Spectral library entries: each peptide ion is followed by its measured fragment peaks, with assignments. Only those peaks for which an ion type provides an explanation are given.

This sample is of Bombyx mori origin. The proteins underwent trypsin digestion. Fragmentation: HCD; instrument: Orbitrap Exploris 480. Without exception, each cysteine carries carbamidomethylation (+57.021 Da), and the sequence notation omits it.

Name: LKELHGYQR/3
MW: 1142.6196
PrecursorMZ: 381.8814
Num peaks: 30
136.076 16 Imm-Y
158.093 4 y1-17
175.120 27 y1
195.088 3 internal HG
223.155 4 internal LH-28
240.135 12 internal KE-18
251.151 10 internal LH
258.146 4 internal KE
286.149 7 y2-17
303.179 8 y2
330.665 76 y5(2+)
353.219 5 b3-18
362.184 8 internal ELH-18
371.231 8 b3
380.194 7 internal ELH
387.207 15 y6(2+)
442.724 23 y7-18(2+)
451.729 16 y7(2+)
466.242 12 y3
486.211 3 internal HGYQ
506.242 4 y4-17
506.770 3 y8-18(2+)
507.264 9 y8-17(2+)
508.288 8 internal KELH
515.777 47 y8(2+)
523.264 100 y4
643.296 5 y5-17
660.323 52 y5
773.408 29 y6
902.452 21 y7
Est. probability: 99%

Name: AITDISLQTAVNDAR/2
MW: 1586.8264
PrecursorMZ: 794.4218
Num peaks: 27
157.134 49 a2
175.119 39 y1
185.129 42 b2
201.123 12 internal IS
217.082 13 internal TD
246.157 34 y2
286.177 7 b3
330.168 14 internal ITD
383.192 11 b4-18
401.205 41 b4
475.227 12 y4
574.297 15 y5
583.312 7 b6-18
601.317 6 b6
645.334 18 y6
746.381 41 y7
785.412 6 precursor-18(2+)
856.427 7 y8-18
857.414 11 y8-17
874.441 52 y8
987.526 31 y9
1056.547 6 y10-18
1057.532 8 y10-17
1074.557 100 y10
1187.644 14 y11
1302.663 16 y12
1403.713 22 y13
Est. probability: 99%

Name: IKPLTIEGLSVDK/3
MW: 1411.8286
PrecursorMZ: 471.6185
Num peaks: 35
147.113 36 y1
159.114 16 internal SV-28
169.062 6 internal EG-18
171.113 11 internal GL
183.150 49 internal PL-28
187.072 9 internal EG
187.108 13 internal SV
187.144 20 internal LT-28
197.129 7 internal LT-18
211.145 37 internal PL
215.139 19 internal LT
240.135 17 internal GLS-18
242.187 15 b2
243.133 10 internal IE
244.131 12 y2-18
258.145 22 internal GLS
262.141 98 y2
294.182 39 internal PLT-18
300.156 7 internal IEG
302.138 13 internal SVD
312.192 44 internal PLT
361.209 27 y3
425.278 12 internal PLTI
448.241 89 y4
535.362 18 b5-18
553.373 19 b5
561.327 15 y5
618.348 100 y6
650.377 6 y12(2+)
666.459 7 b6
729.380 36 y7-18
747.389 78 y7
860.475 14 y8
961.529 12 y9
1074.600 8 y10
Est. probability: 99%